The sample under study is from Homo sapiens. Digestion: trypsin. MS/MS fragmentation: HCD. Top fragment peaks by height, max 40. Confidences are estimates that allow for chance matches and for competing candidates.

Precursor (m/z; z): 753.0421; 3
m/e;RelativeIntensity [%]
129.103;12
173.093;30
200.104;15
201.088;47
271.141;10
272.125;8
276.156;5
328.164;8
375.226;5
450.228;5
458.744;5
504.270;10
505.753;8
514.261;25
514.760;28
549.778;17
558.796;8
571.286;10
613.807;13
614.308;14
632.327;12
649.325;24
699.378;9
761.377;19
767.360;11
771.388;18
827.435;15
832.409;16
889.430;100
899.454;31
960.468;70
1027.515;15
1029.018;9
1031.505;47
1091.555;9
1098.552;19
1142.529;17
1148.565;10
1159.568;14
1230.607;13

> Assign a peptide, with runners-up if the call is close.
* AEAEKQ(deam)LQQAQAAGAEQEVEK	95%

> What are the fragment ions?
129.103  y1-H2O
173.093  a2
200.104  internal QA
201.088  b2
271.141  internal AQA
272.125  b3
276.156  y2
328.164  internal QQA
375.226  y3
450.228  b8²⁺
504.270  y4
514.261  b9²⁺
514.760  b9²⁺ M+1
549.778  b10²⁺
571.286  y11-H2O²⁺
613.807  b11²⁺
614.308  b11²⁺ M+1
632.327  y5
649.325  b12²⁺
761.377  y6
771.388  b7
832.409  y7
889.430  y8
899.454  b8
960.468  y9
1027.515  b9
1029.018  y19²⁺
1031.505  y10
1098.552  b10
1142.529  y11-NH3
1159.568  y11
1230.607  y12

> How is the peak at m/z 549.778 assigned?
m/z 549.778 is b10²⁺: the first 10 residues (AEAEKQLQQA), charge 2+.

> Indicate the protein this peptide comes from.
Flap endonuclease 1 (FEN1, P39748), residues 105 to 125.